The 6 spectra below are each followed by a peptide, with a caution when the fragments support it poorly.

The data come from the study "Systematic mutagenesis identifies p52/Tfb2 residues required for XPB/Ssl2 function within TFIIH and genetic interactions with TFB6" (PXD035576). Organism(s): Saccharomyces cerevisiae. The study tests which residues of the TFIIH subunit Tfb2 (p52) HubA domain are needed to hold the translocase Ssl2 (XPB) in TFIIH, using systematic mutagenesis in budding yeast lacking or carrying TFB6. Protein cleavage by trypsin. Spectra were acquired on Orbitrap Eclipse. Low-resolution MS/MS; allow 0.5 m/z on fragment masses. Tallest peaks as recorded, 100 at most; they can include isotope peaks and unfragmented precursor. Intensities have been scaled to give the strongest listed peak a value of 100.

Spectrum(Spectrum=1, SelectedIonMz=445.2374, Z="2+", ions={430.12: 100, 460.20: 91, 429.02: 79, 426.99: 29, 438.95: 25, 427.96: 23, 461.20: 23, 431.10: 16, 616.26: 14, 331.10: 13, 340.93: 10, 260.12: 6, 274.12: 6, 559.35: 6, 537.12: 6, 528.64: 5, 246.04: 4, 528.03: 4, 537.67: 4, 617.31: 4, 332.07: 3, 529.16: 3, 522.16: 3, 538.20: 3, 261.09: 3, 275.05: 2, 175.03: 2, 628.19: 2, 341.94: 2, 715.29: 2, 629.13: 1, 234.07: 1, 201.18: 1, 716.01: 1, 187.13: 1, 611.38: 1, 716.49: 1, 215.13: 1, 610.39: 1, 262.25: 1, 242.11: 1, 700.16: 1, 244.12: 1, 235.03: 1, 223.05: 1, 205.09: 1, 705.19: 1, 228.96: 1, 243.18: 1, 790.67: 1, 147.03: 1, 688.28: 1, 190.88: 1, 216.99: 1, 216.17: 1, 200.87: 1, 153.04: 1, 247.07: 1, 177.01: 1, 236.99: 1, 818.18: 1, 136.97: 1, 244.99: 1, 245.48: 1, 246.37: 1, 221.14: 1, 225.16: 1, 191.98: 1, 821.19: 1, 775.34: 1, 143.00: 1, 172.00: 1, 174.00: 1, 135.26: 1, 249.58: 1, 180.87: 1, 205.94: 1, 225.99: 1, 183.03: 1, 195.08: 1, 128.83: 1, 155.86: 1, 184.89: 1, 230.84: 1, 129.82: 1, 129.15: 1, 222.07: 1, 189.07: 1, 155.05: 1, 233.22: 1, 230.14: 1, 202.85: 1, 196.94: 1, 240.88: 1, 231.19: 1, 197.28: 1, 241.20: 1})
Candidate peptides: {"ISVEEPSK isolated at M+1": "35%"}
Marked peaks:
331.10 → y3
429.02 → b4
460.20 → y4
461.20 → y4+i

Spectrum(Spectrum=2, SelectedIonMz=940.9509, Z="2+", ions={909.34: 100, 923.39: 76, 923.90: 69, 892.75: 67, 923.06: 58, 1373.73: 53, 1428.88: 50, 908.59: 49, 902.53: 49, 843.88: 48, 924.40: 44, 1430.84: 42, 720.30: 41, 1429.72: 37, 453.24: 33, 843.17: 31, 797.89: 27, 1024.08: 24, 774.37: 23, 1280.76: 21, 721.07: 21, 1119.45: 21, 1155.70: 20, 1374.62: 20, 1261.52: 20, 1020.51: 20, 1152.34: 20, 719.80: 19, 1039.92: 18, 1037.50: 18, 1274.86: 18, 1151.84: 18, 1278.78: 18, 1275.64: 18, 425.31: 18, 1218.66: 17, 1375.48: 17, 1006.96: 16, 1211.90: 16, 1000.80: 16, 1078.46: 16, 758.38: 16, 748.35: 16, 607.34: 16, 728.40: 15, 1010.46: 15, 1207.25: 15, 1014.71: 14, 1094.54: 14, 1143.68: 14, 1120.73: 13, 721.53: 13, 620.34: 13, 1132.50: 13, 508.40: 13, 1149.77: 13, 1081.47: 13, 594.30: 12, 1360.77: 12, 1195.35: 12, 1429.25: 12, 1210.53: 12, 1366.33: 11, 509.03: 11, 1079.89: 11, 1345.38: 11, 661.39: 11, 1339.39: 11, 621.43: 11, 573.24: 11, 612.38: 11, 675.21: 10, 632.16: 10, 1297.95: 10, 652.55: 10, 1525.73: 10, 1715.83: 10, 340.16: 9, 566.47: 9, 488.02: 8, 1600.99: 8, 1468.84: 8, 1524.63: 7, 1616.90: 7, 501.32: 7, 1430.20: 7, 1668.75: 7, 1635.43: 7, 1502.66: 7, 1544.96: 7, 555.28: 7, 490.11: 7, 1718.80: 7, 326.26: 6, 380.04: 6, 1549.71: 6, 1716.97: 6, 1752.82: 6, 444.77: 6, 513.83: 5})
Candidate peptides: {"DIQFVEDNSLLVQDVM(ox)": "55%"}
Marked peaks:
340.16 → b3-NH3
380.04 → y3
490.11 → y4-H2O
508.40 → y4
607.34 → y5
720.30 → y6
1132.50 → y10-NH3
1149.77 → y10
1261.52 → y11-NH3
1278.78 → y11
1373.73 → b12
1374.62 → b12+i
1524.63 → y13
1616.90 → b14
1715.83 → b15
1716.97 → b15+i

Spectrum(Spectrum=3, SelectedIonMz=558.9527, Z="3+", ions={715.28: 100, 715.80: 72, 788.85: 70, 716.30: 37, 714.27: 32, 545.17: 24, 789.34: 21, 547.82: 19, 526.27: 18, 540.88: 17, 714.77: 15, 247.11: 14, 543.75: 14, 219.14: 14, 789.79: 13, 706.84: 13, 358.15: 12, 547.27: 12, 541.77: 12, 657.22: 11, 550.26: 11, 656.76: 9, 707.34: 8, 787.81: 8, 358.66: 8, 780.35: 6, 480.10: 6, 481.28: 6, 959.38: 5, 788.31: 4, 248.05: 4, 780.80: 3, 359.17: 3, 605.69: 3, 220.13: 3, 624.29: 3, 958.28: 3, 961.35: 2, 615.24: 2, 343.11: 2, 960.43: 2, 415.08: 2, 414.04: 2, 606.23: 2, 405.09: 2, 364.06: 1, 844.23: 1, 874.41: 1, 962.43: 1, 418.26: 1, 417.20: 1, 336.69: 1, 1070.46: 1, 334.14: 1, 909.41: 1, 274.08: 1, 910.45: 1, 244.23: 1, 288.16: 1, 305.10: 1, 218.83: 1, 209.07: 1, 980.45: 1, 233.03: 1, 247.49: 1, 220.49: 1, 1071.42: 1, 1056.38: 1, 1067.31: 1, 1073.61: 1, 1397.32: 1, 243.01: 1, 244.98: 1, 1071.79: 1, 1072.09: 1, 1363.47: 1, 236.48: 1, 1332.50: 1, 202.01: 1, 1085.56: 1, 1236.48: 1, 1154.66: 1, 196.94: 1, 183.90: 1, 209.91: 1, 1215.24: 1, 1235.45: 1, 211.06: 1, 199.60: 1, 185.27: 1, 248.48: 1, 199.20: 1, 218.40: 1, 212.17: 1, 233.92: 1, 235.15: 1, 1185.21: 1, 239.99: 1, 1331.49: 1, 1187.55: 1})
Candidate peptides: unknown

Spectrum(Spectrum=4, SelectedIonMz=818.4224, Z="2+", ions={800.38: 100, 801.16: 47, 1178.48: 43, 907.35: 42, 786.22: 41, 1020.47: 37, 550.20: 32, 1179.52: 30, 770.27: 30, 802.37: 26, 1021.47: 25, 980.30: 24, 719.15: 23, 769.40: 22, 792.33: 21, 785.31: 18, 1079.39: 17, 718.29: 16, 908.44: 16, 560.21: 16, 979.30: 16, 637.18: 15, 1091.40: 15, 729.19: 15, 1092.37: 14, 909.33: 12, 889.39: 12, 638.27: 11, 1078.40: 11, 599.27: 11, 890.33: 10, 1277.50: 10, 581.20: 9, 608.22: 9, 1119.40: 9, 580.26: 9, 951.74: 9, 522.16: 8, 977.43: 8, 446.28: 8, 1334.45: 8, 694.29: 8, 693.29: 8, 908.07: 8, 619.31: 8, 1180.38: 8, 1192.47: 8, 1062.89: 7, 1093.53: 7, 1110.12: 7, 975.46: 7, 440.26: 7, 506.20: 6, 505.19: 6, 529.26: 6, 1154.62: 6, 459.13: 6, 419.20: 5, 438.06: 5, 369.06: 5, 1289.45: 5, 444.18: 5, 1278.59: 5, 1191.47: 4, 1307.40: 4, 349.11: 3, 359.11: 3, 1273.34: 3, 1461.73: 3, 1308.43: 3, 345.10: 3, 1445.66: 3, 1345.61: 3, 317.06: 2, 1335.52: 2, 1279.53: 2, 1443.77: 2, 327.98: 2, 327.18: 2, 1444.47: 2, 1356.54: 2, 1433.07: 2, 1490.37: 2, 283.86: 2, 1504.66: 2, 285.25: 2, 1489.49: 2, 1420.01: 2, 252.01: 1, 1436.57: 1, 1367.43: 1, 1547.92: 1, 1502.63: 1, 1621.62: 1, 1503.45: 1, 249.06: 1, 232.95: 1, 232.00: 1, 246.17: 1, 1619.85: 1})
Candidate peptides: {"ISTGVSAIDTMNSIAR": "99%"}
Calculated monoisotopic mass: 1634.8298 Da
Precursor error: +0.3 ppm
Bonds covered: 10 of 15
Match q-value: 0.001
Termini: one end was not made by the enzyme
Marked peaks:
440.26 → b5-H2O
446.28 → y4
560.21 → y5
718.29 → y14^2
729.19 → b8
792.33 → y7
889.39 → y8-H2O
907.35 → y8
1020.47 → y9
1021.47 → y9+i
1091.40 → y10
1178.48 → y11
1179.52 → y11+i
1277.50 → b13 or y12
1334.45 → y13
1335.52 → y13+i
1443.77 → b15-H2O
1461.73 → b15
1504.66 → y15-H2O

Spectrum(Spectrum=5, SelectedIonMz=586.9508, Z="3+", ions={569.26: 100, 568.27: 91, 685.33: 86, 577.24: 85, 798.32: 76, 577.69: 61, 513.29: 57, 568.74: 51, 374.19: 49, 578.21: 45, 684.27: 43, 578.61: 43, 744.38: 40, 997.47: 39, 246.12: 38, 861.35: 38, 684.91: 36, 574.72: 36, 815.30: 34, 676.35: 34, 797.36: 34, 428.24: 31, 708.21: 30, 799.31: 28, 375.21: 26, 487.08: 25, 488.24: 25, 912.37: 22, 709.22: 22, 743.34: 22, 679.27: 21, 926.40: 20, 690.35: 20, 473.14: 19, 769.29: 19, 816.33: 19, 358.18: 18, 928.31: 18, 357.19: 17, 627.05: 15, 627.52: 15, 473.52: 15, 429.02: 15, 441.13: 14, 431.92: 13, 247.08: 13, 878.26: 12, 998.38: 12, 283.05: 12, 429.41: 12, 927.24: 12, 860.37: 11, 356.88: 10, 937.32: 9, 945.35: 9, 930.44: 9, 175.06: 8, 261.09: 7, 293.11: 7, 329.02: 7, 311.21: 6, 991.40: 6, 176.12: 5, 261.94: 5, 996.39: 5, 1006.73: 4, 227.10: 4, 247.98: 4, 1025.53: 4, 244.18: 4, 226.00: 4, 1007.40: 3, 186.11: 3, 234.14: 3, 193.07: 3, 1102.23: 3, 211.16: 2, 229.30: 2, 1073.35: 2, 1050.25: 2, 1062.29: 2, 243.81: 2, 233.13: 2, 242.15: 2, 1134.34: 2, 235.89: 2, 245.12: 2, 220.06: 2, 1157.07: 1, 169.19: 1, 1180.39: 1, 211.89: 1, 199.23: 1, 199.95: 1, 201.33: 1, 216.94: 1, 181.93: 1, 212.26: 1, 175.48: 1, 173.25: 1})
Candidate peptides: {"DSKPAFSFGISNGSESK isolated at M+1": "90%"}
Calculated monoisotopic mass: 1756.8268 Da
Bonds covered: 7 of 16
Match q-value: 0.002
Marked peaks:
175.06 → a2
234.14 → y2
311.21 → y6^2
428.24 → b4
431.92 → b8-H2O^2
441.13 → b8^2
513.29 → y10^2
569.26 → b11^2
690.35 → y7-H2O
708.21 → y7
797.36 → b16-H2O^2
878.26 → y9
937.32 → b9
1007.40 → y10-H2O
1025.53 → y10

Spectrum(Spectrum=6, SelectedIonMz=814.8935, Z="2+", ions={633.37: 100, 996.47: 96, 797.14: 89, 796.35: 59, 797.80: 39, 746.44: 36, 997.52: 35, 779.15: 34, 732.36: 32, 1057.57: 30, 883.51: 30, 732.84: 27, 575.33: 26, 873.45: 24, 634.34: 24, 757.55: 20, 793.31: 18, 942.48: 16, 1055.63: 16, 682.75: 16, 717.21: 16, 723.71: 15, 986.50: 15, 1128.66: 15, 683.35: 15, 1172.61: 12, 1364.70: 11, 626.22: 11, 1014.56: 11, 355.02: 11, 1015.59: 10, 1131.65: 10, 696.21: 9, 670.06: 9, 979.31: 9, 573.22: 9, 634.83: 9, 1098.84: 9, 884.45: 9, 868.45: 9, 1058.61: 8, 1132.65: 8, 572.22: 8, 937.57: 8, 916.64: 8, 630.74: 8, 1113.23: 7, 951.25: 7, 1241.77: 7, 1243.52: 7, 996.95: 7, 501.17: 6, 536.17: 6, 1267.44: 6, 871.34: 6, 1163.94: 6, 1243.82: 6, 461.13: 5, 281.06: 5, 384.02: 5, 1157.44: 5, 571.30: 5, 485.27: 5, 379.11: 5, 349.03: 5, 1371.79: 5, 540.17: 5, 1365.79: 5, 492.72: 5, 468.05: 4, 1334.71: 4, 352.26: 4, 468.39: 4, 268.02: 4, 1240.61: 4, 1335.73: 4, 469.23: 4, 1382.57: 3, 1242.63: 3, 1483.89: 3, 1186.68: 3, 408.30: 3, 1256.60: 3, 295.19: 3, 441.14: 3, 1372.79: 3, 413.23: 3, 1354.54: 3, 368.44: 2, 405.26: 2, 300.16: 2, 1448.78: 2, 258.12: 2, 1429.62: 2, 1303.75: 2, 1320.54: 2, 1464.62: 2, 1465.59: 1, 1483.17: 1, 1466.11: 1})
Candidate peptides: {"GEADQAPDVIPGDVVF": "98%"}
Calculated monoisotopic mass: 1627.7730 Da
Precursor error: -0.3 ppm
Bonds covered: 8 of 15
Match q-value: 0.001
Termini: one end was not made by the enzyme
Marked peaks:
258.12 → b3
355.02 → b4-H2O
501.17 → b5
536.17 → y5
572.22 → b6
633.37 → y6
634.34 → y6+i
746.44 → y7
883.51 → b9
884.45 → b9+i
942.48 → y9-H2O
996.47 → b10
1057.57 → y10
1058.61 → y10+i
1128.66 → y11
1256.60 → y12
1364.70 → b14
1365.79 → b14+i
1371.79 → y13
1372.79 → y13+i